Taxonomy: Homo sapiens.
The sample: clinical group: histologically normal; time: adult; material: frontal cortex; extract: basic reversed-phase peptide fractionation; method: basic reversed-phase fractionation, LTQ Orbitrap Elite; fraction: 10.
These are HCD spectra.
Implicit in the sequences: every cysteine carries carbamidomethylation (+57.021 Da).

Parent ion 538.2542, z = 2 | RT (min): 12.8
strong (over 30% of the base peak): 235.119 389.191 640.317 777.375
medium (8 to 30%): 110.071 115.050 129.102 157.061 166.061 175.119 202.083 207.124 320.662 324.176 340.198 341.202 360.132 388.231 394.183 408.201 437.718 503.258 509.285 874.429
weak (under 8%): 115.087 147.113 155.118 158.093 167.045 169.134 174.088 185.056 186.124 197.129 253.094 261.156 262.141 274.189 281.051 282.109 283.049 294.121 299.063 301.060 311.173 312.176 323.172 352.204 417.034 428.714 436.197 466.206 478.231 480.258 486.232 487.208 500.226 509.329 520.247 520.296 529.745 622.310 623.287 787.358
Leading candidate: SNPHHDNVR, 0.99
Molecular formula: C43H66N18O15
Precursor mass error: -1.5 ppm
Backbone bonds with an ion: 7 of 8
From protein: Mitochondrial fission factor (MFF, Q9GZY8)
Residues: 263-271
Species: Homo sapiens
Observed mass: 1074.494 Da
Order not fixed by the main ion series: S1-N2
Fragment ions: imm(H) (110.071), y1-NH3 (158.093), a2 (174.088), y1 (175.119), b2-NH3 (185.056), b2 (202.083), int(PH-CO) (207.124), int(PH) (235.119), int(HD) (253.094), y2 (274.189), b3-NH3 (282.109), y5 2+ (320.662), y3 (388.231), y6 2+ (389.191), a4 (408.201), y7-H2O 2+ (428.714), b4 (436.197), y7 2+ (437.718), int(HDNV) (466.206), y4-NH3 (486.232), int(PHHD) (487.208), y4 (503.258), p-NH3 2+ (529.745), y5-H2O (622.310), y5-NH3 (623.287), y5 (640.317), y6 (777.375), y7 (874.429)